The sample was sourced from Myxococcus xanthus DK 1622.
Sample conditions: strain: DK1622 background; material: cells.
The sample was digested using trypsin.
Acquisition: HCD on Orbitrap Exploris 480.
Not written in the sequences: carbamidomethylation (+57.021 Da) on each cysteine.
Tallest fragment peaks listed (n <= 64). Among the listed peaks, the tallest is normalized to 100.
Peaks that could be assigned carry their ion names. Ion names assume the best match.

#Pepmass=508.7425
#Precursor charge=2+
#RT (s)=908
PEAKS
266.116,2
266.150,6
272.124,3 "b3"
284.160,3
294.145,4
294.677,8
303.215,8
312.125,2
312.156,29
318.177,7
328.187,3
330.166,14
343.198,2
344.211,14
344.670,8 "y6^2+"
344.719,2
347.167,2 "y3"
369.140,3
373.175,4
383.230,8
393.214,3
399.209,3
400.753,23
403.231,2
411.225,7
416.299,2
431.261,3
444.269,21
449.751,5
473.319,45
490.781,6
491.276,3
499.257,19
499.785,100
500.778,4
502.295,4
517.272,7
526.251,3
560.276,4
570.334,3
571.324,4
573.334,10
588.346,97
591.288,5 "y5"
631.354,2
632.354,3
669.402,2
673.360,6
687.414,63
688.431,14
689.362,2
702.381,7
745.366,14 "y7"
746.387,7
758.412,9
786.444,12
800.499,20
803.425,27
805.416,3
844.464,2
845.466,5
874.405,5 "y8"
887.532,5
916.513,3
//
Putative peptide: AAEGPPFGDR
Confidence: 0.90
Theoretical neutral mass: 1015.4723 Da
Precursor mass error: -1.8 ppm
Observed mass: 1015.470 Da